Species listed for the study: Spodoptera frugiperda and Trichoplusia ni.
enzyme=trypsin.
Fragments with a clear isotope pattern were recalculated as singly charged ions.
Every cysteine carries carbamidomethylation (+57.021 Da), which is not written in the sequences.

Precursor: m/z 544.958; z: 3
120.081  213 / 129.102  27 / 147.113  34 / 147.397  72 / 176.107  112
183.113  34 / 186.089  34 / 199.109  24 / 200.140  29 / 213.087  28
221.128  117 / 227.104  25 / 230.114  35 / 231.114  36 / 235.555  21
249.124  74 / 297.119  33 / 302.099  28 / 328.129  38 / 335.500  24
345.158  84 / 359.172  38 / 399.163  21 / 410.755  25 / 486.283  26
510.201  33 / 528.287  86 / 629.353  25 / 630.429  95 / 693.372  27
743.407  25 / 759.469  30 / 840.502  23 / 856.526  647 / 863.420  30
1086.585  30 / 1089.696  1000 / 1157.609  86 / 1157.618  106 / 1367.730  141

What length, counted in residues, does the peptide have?
A total of 14 residues.

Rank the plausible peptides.
  FTQVADDPETLRIK - 99%

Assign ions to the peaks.
856.526: y7, 120.081: immonium F, 1367.730: y12-NH3, 221.128: a2, 1157.618: y10, 630.429: y5, 249.124: b2, 359.172: b3-H2O, 231.114: b2-H2O, 230.114: internal-TQ, 147.113: y1, 759.469: y6, 1086.585: y9, 200.140: y3-NH3^2+, 213.087: internal-DP, 302.099: internal-ADD, 129.102: y1-H2O, 486.283: y8^2+, 743.407: y13^2+, 227.104: internal-PE, 199.109: internal-PE-CO

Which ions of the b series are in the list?
b2.